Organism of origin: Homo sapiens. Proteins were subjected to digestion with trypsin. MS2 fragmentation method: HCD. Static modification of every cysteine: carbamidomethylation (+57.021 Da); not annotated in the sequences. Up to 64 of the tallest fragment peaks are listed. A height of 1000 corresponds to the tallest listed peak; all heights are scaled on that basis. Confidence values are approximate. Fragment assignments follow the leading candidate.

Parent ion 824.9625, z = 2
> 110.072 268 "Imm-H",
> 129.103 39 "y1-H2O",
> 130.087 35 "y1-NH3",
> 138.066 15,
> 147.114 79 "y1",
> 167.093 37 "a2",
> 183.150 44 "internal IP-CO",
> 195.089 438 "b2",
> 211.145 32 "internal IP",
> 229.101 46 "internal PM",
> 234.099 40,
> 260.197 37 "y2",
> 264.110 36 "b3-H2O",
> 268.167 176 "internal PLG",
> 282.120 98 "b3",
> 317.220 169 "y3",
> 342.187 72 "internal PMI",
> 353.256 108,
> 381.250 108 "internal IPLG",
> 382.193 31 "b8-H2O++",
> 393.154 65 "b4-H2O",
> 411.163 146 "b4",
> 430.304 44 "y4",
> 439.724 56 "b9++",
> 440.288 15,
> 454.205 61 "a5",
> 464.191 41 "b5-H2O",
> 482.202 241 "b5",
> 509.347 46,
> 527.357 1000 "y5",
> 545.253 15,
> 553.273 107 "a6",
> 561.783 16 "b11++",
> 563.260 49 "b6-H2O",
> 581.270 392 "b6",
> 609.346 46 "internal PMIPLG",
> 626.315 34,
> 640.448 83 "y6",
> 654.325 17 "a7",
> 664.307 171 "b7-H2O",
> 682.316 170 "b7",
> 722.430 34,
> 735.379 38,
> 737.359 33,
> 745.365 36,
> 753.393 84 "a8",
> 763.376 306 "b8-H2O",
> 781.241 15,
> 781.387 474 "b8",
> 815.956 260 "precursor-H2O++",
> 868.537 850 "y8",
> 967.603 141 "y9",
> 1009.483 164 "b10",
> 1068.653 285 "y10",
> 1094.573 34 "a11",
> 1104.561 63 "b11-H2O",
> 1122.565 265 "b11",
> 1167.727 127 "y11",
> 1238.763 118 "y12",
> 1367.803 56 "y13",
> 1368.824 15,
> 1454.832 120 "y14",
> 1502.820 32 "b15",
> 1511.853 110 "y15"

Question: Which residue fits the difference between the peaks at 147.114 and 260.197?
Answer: Observed 113.083, residue mass 113.084, matched to leucine or isoleucine (L/I).

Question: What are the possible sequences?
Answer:
* HGSEAVTVPMIPLGLK: very strong